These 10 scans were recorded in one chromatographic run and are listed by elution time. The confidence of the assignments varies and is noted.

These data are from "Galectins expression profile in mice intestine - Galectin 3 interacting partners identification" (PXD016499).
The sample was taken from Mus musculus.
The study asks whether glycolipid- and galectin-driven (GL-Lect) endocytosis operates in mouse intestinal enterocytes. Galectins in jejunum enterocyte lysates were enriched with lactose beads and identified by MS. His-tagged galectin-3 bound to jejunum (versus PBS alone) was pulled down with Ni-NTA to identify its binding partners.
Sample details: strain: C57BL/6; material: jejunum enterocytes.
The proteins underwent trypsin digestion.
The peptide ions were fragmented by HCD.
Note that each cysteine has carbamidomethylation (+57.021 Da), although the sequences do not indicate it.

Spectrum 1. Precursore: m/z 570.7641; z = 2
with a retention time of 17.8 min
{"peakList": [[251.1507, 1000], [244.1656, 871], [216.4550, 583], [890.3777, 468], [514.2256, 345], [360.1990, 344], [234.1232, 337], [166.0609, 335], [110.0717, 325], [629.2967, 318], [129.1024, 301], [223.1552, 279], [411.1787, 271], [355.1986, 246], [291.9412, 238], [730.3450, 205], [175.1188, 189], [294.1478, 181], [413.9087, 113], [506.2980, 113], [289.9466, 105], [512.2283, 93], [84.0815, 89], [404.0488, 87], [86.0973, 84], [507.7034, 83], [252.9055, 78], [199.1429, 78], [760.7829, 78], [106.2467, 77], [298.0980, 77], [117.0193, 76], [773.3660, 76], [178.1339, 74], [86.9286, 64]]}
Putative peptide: LHCTPGN[+0.9840]GQR
Chance of being right: 0.95
Precursor error: -0.5 ppm | Backbone bonds with an ion: 6 of 9 | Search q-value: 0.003 | Precursor neutral mass: 1139.514 Da
Fragment assignments: 86.0973 = imm L/I; 110.0717 = imm H; 175.1188 = y1; 223.1552 = a2; 251.1507 = b2; 298.0980 = int(HC); 360.1990 = y3; 411.1787 = b3; 512.2283 = b4; 514.2256 = y9^2; 629.2967 = y6; 730.3450 = y7; 890.3777 = y8

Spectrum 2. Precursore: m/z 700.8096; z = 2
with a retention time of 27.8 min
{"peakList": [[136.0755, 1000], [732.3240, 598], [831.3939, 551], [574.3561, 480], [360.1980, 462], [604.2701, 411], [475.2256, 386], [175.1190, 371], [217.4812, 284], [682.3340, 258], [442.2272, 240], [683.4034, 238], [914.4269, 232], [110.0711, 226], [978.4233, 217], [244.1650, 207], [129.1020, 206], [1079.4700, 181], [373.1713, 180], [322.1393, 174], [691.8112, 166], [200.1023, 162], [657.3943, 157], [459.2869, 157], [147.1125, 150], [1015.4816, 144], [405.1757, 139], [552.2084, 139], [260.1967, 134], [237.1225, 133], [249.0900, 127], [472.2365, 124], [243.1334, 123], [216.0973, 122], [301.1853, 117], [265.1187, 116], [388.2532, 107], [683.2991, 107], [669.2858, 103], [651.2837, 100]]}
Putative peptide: TGYTM[+15.9949]VQEN[+0.9840]GQR
Chance of being right: 0.99
Precursor error: +0.6 ppm | Backbone bonds with an ion: 8 of 11 | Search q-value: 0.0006 | Precursor neutral mass: 1399.605 Da
Fragment assignments: 136.0755 = imm Y; 175.1190 = y1; 237.1225 = int(YT-CO); 249.0900 = int(TM[+15.9949]); 265.1187 = int(YT); 322.1393 = b3; 360.1980 = y3; 405.1757 = b4-H2O; 475.2256 = y4; 552.2084 = b5-H2O; 604.2701 = y5; 651.2837 = b6-H2O; 669.2858 = b6; 691.8112 = prec-H2O^2; 732.3240 = y6; 831.3939 = y7; 914.4269 = y8-CH4SO; 978.4233 = y8; 1015.4816 = y9-CH4SO; 1079.4700 = y9

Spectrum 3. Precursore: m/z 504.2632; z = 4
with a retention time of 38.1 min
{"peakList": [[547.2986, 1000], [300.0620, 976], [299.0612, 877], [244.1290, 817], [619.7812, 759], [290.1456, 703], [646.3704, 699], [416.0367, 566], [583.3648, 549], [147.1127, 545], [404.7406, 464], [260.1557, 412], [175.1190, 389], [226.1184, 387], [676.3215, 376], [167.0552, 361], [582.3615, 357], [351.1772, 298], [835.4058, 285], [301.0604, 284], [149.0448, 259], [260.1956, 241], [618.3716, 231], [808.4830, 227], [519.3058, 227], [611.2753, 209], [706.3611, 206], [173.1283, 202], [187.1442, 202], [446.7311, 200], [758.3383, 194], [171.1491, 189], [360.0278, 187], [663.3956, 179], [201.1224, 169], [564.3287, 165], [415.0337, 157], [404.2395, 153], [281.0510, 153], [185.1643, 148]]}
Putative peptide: no confident match
Precursor neutral mass: 2013.024 Da

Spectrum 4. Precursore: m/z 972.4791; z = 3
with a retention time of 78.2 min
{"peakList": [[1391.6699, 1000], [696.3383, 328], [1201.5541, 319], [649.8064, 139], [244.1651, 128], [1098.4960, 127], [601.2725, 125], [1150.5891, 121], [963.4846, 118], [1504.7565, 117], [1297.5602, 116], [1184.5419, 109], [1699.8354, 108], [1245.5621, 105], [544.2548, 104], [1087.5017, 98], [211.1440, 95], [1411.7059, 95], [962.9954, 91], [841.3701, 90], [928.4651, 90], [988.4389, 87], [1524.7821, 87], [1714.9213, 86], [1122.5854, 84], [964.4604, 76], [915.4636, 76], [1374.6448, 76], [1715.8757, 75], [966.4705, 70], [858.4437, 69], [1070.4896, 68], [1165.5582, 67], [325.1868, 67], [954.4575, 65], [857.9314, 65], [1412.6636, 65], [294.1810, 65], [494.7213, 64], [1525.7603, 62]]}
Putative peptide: unidentified
Precursor neutral mass: 2914.415 Da

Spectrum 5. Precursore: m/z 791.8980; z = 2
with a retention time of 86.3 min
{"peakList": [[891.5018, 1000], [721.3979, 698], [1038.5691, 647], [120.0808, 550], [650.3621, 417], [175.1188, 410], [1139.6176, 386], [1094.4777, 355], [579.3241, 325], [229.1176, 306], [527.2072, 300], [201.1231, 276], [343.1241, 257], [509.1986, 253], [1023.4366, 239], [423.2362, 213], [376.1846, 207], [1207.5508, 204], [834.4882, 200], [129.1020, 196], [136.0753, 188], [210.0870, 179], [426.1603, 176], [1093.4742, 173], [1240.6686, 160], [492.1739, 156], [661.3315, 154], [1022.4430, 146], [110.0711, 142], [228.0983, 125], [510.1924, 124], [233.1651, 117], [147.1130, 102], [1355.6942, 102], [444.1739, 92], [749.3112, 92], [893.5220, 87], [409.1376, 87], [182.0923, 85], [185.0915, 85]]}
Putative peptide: [+42.0106]-ANDTTFGLAAGVFTR
Chance of being right: 0.85
Precursor error: +1.7 ppm | Backbone bonds with an ion: 11 of 14 | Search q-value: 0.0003 | Precursor neutral mass: 1581.781 Da
Fragment assignments: 120.0808 = imm F; 175.1188 = y1; 210.0870 = b2-H2O; 228.0983 = b2; 343.1241 = b3; 423.2362 = y3; 426.1603 = b4-H2O; 444.1739 = b4; 527.2072 = b5-H2O; 579.3241 = y5; 650.3621 = y6; 721.3979 = y7; 749.3112 = b7; 834.4882 = y8; 891.5018 = y9; 1038.5691 = y10; 1139.6176 = y11; 1240.6686 = y12; 1355.6942 = y13

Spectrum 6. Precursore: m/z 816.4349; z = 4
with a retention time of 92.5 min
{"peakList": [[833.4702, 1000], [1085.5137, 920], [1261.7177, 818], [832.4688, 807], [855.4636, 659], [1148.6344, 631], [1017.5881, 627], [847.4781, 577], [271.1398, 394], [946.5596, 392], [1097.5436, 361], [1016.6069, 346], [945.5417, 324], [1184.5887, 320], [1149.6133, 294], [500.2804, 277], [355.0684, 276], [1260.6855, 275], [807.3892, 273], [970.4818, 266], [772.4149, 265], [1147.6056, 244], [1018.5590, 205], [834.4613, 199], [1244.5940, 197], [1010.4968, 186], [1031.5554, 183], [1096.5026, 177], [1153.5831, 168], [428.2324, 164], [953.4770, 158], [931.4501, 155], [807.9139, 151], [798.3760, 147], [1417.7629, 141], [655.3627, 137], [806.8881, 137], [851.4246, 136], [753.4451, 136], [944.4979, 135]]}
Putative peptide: no peptide assigned
Precursor neutral mass: 3261.710 Da

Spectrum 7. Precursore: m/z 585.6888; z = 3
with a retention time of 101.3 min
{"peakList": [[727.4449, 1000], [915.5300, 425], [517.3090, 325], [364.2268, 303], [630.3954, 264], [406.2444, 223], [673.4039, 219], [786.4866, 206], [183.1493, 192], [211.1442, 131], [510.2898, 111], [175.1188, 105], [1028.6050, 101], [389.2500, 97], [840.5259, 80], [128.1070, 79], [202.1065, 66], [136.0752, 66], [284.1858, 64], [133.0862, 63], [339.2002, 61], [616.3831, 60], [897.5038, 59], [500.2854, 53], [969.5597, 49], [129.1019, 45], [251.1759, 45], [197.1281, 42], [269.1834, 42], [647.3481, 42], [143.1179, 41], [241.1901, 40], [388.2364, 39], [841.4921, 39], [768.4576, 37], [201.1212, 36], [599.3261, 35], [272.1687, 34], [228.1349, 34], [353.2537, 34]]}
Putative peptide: [+42.0106]-LLHPLGIELPLQTLR
Chance of being right: 0.80
Precursor neutral mass: 1754.045 Da
Fragment assignments: 128.1070 = a1; 175.1188 = y1; 183.1493 = int(PL-CO); 211.1442 = int(PL); 241.1901 = a2; 251.1759 = b2-H2O; 269.1834 = b2; 339.2002 = int(PLQ); 364.2268 = y6^2; 388.2364 = b3-H2O; 389.2500 = y3; 406.2444 = b3; 500.2854 = y4-NH3; 510.2898 = int(PLGIE); 517.3090 = y4; 616.3831 = b5; 630.3954 = y5; 673.4039 = b6; 727.4449 = y6; 786.4866 = b7; 840.5259 = y7; 915.5300 = b8; 1028.6050 = b9

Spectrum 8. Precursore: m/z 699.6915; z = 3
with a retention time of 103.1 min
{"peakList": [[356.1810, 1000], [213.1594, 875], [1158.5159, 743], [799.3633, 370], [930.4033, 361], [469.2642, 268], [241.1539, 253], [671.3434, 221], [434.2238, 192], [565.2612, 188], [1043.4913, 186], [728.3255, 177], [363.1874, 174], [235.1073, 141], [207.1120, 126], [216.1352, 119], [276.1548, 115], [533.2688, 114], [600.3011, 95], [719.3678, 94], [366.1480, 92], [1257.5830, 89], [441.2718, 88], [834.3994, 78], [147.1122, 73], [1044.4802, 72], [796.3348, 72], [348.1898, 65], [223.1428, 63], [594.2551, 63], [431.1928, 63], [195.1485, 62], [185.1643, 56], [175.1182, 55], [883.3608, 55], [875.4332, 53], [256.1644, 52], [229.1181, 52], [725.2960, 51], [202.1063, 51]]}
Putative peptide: no confident match
Precursor neutral mass: 2096.053 Da

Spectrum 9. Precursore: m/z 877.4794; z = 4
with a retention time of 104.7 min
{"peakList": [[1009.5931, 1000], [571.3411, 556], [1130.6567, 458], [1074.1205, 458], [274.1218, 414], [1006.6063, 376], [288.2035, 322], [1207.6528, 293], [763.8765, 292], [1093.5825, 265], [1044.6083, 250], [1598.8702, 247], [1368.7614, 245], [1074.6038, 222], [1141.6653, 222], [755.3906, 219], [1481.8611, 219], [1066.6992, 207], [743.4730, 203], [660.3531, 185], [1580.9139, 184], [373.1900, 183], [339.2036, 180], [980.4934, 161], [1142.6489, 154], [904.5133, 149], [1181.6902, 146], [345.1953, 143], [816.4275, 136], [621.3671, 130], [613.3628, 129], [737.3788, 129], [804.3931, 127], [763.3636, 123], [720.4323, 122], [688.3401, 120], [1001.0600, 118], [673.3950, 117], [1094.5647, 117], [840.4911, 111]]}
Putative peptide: [+42.0106]-ELQDKVPQLPGFSWIKPCLSPPNIVYIGLR
Chance of being right: 0.35
Precursor neutral mass: 3505.888 Da
Fragment assignments: 288.2035 = y2; 339.2036 = int(PQL); 571.3411 = y10^2; 621.3671 = y5; 688.3401 = int(PGFSWI); 720.4323 = y6; 737.3788 = b6-H2O; 755.3906 = b6; 980.4934 = b8; 1044.6083 = y9; 1093.5825 = b9; 1141.6653 = y10; 1207.6528 = y21^2; 1598.8702 = y14

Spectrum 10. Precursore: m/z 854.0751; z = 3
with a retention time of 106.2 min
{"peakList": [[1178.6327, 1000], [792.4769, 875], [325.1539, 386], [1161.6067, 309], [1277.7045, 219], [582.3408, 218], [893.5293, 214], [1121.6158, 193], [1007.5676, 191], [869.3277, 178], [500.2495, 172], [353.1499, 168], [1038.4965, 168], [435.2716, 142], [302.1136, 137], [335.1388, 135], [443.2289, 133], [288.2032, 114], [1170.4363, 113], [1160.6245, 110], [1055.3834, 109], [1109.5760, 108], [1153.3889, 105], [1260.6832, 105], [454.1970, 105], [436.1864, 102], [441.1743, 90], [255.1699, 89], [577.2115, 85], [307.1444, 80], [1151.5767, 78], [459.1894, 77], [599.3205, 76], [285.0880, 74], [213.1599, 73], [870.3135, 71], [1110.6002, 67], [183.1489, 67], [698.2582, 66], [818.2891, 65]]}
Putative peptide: [+42.0106]-FYTEDGNWDLVGNNTPIFFIR
Chance of being right: 0.85
Precursor error: -1.4 ppm | Backbone bonds with an ion: 13 of 20 | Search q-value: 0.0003 | Precursor neutral mass: 2559.203 Da
Fragment assignments: 213.1599 = int(LV); 288.2032 = y2; 302.1136 = int(WD); 325.1539 = a2; 335.1388 = b2-H2O; 353.1499 = b2; 435.2716 = y3; 436.1864 = b3-H2O; 454.1970 = b3; 582.3408 = y4; 792.4769 = y6; 869.3277 = b7; 893.5293 = y7; 1007.5676 = y8; 1121.6158 = y9; 1160.6245 = y10-H2O; 1161.6067 = y10-NH3; 1170.4363 = b9; 1178.6327 = y10; 1260.6832 = y11-NH3; 1277.7045 = y11